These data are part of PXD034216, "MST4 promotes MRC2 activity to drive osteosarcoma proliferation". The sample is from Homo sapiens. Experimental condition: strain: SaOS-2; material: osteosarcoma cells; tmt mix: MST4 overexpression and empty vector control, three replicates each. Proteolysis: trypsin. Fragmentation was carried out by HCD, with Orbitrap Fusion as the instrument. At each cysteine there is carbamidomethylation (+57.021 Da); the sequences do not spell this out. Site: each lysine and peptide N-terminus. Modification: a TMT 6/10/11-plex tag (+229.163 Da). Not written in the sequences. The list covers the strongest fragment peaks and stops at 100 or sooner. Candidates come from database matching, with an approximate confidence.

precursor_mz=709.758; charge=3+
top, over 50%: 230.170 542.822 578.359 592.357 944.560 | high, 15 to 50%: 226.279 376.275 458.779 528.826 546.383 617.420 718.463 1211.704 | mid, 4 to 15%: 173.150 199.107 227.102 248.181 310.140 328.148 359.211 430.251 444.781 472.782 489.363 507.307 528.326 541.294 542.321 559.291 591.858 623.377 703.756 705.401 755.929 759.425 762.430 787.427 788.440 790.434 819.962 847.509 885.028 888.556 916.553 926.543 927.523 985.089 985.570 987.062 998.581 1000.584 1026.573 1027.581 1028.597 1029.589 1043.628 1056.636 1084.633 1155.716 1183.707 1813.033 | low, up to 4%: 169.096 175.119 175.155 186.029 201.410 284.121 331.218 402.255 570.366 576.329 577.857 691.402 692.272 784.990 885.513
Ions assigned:
  376.275 y1
  489.363 y2
  546.383 y3
  617.420 y4
  718.463 y5
  847.509 y6
  944.560 y7
  472.782 y7++
  1043.628 y8
  1211.704 y10
  784.990 y11++
  885.028 y13++
  359.211 b1
  430.251 b2
  559.291 b3
  916.553 b4
  458.779 b4++
  507.307 b5++
  1084.633 b6
  542.822 b6++
  1183.707 b7
  592.357 b7++
  705.401 b9++
  755.929 b10++
  819.962 b12++
  926.543 y7-H2O
  927.523 y7-NH3
  331.218 a1
  402.255 a2
  888.556 a4
  1056.636 a6
  1155.716 a7
  703.756 precursor-H2O+++
  169.096 int(PA)
  199.107 int(PE-CO)
  227.102 int(PE)
  310.140 int(PET-H2O)
  328.148 int(PET)
  230.170 cleaved tag
Candidates:
1) EAEKPAVPETAGIK (confidence 99%)
Monoisotopic mass: 2126.2556 Da
Bonds covered: 13 of 13
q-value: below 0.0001
Protein match: DNA methyltransferase 1-associated protein 1 (DMAP1, Q9NPF5)
Protein's organism: Homo sapiens
Observed mass: 2126.252 Da
Order not shown by the fragments: none